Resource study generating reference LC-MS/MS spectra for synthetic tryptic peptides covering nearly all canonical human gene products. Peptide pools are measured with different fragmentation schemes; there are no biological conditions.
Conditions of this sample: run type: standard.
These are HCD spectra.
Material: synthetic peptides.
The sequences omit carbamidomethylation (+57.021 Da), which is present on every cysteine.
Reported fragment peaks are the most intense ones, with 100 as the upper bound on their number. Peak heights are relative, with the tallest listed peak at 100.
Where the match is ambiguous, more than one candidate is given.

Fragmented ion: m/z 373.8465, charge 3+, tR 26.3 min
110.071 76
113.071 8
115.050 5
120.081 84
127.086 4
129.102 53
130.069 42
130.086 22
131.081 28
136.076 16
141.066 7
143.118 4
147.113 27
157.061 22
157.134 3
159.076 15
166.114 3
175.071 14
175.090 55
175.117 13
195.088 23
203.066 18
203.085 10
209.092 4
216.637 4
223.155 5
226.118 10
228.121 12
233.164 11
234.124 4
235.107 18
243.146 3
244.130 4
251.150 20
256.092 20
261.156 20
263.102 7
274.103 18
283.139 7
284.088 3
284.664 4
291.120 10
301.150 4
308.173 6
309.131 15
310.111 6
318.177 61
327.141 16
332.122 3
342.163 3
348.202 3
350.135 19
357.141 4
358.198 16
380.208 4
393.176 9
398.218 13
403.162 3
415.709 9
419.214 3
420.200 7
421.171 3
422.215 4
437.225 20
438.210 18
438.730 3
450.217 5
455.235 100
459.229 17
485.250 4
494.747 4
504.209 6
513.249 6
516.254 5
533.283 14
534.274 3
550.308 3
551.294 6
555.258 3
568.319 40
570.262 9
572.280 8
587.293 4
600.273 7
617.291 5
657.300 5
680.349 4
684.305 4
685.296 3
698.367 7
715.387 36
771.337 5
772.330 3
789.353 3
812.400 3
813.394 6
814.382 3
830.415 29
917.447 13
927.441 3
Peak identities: 110.07 immonium H; 120.08 immonium F; 129.10 y1-H2O; 130.09 y1-NH3; 131.08 y2²⁺; 141.07 int AS-H2O; 147.11 y1; 159.08 int AS; 175.07 int SD-CO; 175.09 a2; 195.09 int HG; 203.07 int SD; 203.09 b2; 223.16 int LH-CO; 228.12 y4²⁺; 235.11 int DF-CO; 243.15 y2-H2O; 244.13 y2-NH3; 251.15 int LH; 256.09 int ASD-H2O; 261.16 y2; 263.10 int DF; 274.10 int ASD; 284.66 y5²⁺; 301.15 y3-NH3; 308.17 int LHG; 309.13 int HGN; 318.18 y3; 332.12 int SDF-H2O; 350.14 int SDF; 358.20 y6²⁺; 398.22 int FLH; 415.71 y7²⁺; 421.17 int ASDF; 422.22 int LHGN; 437.23 y4-H2O; 438.21 y4-NH3; 450.22 y8-H2O²⁺; 455.24 y4; 459.23 y8²⁺; 494.75 y9²⁺; 513.25 int DFLH; 551.29 y5-NH3; 568.32 y5; 698.37 y6-NH3; 715.39 y6; 812.40 y7-H2O; 813.39 y7-NH3; 830.42 y7; 917.45 y8
Proposed peptides: {"MASDFLHGNK": "99%"}
Modified residues: none
Share of listed intensity explained: 75%
Order not shown by the fragments: none